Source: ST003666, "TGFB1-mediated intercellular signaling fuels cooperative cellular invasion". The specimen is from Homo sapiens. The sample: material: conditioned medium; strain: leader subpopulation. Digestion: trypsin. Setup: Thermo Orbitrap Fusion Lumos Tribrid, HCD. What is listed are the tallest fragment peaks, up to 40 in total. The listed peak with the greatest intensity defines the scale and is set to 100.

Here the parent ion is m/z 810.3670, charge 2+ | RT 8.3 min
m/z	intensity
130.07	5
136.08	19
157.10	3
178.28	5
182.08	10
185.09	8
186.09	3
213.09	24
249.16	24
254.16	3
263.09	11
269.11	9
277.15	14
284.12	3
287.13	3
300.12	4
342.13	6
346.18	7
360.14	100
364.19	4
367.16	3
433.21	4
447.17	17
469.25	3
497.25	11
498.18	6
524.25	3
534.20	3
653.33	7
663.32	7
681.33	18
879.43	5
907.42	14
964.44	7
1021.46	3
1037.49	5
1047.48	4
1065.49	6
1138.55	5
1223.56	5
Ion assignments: 136.08 -> imm Y, 182.08 -> y1, 254.16 -> b2, 269.11 -> y2, 284.12 -> internal GEP, 287.13 -> internal TGQ, 469.25 -> a5, 497.25 -> b5, 524.25 -> b11-18(2+), 653.33 -> a7, 663.32 -> b7-18, 681.33 -> b7, 879.43 -> a9, 907.42 -> b9, 964.44 -> b10, 1037.49 -> a11, 1047.48 -> b11-18, 1065.49 -> b11, 1223.56 -> b13
Possible sequences:
  RPGGEPSPEGTTGQSY - 0.99
Mods: none
Matched intensity: 35%
Cleavages seen: 9 of 15
Protein match: Fibronectin (FN1, P02751)
Location: 2426-2441
Neutral mass: 1618.719 Da